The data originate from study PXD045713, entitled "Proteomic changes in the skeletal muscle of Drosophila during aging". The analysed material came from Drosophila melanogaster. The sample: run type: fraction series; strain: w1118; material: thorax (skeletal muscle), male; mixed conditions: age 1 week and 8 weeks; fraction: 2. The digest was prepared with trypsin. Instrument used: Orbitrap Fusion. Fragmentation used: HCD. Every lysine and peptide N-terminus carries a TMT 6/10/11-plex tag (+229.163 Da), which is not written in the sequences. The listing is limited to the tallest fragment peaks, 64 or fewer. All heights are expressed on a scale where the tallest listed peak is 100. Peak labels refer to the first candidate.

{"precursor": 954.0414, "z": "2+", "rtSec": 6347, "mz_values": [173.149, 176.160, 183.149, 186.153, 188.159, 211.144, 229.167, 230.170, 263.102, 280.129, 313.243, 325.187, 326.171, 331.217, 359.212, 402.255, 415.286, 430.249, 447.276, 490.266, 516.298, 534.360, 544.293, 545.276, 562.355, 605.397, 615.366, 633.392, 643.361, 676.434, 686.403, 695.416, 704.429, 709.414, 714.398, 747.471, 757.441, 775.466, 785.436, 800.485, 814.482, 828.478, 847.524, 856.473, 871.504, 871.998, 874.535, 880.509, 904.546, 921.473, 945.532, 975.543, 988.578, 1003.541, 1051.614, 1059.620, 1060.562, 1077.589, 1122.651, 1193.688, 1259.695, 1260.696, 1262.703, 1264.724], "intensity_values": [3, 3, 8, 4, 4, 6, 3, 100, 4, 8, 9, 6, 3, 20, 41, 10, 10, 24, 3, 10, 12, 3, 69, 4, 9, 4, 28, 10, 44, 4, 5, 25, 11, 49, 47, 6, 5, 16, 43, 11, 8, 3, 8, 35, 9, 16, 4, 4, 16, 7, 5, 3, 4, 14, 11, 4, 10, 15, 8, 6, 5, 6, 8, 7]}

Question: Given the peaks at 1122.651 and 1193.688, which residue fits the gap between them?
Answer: The observed gap, 71.037, agrees with the residue mass of alanine (A), 71.037.

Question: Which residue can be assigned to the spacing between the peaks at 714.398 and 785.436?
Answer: gap=71.038; residue=alanine (A); residue mass=71.037

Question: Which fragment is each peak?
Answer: 280.129: y2 +NF | 490.266: y4 +PI | 847.524: y5 +K | 904.546: y6 +G | 1051.614: y7 +F | 1122.651: y8 +A | 1193.688: y9 +A | 1264.724: y10 +A | 359.212: b1 +E | 430.249: b2 +A | 544.293: b3 +N | 643.361: b4 +V | 714.398: b5 +A | 785.436: b6 +A | 856.473: b7 +A | 1003.541: b8 +F | 1060.562: b9 +G | 709.414: b10^2+ +K | 814.482: b12^2+ +PI | 871.504: b13^2+ +N | 263.102: y2-NH3 | 331.217: a1 | 402.255: a2 | 516.298: a3 | 615.366: a4 | 686.403: a5 | 757.441: a6 | 828.478: a7 | 975.543: a8 | 945.532: parent-NH3^2+ | 183.149: int PI-CO | 211.144: int PI | 325.187: int PIN | 415.286: int GK | 562.355: int FGK | 633.392: int AFGK | 230.170: whole tag | 871.998: b13^2+ isotope

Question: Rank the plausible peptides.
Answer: EANVAAAFGKPINF
Probability correct: 0.99

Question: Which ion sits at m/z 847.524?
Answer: The identity of the m/z 847.524 peak is y5: the last 5 residues (KPINF), charge 1+.